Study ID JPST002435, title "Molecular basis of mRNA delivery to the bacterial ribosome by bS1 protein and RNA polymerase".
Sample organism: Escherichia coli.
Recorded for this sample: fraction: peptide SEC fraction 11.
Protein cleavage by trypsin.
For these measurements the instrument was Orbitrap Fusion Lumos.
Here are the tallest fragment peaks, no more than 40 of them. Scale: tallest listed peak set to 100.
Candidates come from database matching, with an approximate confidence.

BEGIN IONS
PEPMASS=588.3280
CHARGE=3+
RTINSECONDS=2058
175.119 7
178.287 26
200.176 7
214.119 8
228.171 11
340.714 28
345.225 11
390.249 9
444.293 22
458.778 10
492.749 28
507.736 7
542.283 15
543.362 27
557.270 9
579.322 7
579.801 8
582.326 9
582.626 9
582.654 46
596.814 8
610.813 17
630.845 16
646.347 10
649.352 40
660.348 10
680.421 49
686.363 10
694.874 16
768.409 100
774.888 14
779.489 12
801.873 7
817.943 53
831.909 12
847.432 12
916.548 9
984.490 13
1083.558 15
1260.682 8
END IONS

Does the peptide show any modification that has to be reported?
No reportable modification.

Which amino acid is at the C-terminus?
R, that is, arginine.

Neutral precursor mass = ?
Evaluating 3 × (m/z − 1.00728) gives 1761.962 Da.

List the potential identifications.
KVFQNTEHVHVVGLR
Conf.: 0.99

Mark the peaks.
m/z 175.12: y1
m/z 200.18: a2
m/z 228.17: b2
m/z 340.71: y6^2+
m/z 345.23: y3
m/z 390.25: y7^2+
m/z 444.29: y4
m/z 458.78: y8^2+
m/z 492.75: b8^2+
m/z 542.28: b9^2+
m/z 543.36: y5
m/z 582.33: prec-18^3+
m/z 582.65: prec-17^3+
m/z 610.81: b10^2+
m/z 630.85: y11^2+
m/z 660.35: b11^2+
m/z 680.42: y6
m/z 686.36: y12-17^2+
m/z 694.87: y12^2+
m/z 768.41: y13^2+
m/z 779.49: y7
m/z 817.94: y14^2+
m/z 847.43: b7
m/z 916.55: y8
m/z 984.49: b8
m/z 1083.56: b9
m/z 1260.68: y11

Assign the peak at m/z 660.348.
The ion at m/z 660.348 is b11^2+, corresponding to the first 11 residues (KVFQNTEHVHV), charge 2+.